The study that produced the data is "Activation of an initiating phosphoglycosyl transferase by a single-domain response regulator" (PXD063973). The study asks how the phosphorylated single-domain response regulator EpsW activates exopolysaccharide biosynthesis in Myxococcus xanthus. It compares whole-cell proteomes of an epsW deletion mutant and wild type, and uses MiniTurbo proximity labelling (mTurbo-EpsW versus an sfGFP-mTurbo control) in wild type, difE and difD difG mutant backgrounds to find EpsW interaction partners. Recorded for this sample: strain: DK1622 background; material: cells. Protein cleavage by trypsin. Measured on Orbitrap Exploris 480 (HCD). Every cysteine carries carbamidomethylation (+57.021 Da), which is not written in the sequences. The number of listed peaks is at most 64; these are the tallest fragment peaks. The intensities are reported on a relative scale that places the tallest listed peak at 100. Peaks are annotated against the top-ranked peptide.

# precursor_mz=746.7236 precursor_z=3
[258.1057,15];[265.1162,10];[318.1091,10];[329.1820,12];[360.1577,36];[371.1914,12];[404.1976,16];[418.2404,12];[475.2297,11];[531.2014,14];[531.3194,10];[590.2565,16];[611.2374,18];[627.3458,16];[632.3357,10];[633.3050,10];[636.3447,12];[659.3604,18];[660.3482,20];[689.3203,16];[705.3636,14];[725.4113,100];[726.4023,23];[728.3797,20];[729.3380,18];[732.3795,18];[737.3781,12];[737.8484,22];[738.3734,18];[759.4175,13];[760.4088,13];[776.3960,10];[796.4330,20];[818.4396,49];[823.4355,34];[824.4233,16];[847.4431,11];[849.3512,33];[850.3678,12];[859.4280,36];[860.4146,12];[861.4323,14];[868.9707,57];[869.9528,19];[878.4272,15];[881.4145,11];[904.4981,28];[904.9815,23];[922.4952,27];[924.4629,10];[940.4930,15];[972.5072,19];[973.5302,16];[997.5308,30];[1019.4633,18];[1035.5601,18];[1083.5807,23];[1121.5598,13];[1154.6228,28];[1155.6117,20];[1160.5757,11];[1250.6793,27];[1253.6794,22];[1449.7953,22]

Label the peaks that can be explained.
418.2404 y4, 531.3194 y5, 796.4330 y7, 1083.5807 y10, 1154.6228 y11, 1253.6794 y12, 627.3458 y12++, 1449.7953 y14, 725.4113 y14++, 818.4396 y16++, 868.9707 y17++, 904.4981 y18++, 997.5308 y20++, 360.1577 b3, 258.1057 internal DAA, 318.1091 internal MDA

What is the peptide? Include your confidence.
{"LMDAATGEPVVASSLHQIAATR": 0.99}

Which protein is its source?
Dioxygenase (MXAN_4050, Q1D545), residues 297 to 318.

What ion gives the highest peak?
Identity of m/z 725.4113: y14++ - the last 14 residues (PVVASSLHQIAATR), charge 2+.

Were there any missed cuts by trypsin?
Count: 0.